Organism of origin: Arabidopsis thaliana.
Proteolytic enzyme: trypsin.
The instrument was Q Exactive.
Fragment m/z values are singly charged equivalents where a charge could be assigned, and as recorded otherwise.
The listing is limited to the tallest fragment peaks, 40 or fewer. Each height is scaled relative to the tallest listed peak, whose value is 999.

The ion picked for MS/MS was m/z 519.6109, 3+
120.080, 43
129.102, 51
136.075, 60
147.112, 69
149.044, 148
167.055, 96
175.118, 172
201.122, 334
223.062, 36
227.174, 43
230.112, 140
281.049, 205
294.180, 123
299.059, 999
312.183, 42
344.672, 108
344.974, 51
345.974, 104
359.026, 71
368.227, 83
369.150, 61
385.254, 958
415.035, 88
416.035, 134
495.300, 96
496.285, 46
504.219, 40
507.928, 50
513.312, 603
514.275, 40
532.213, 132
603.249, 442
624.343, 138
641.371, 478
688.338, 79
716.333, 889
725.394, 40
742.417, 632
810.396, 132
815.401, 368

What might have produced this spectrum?
SSGHYALVTQQPLR (confident)

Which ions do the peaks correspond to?
175.118 -> y1 +R; 385.254 -> y3 +PL; 513.312 -> y4 +Q; 641.371 -> y5 +Q; 742.417 -> y6 +T; 369.150 -> b4; 532.213 -> b5 +Y; 603.249 -> b6 +A; 716.333 -> b7 +L; 815.401 -> b8 +V; 368.227 -> y3-NH3; 495.300 -> y4-H2O; 496.285 -> y4-NH3; 624.343 -> y5-NH3; 725.394 -> y6-NH3; 504.219 -> a5; 688.338 -> a7; 201.122 -> VT internal; 230.112 -> TQ internal; 136.075 -> Imm-Y

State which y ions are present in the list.
y1, y3, y4, y5 and y6.

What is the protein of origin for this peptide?
DNA-directed RNA polymerase subunit beta (rpoB, P50546), residues 964 to 977 (shared; other genes: 1).

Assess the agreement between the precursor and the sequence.
The expected m/z is 519.6108, making the error +0.1 ppm.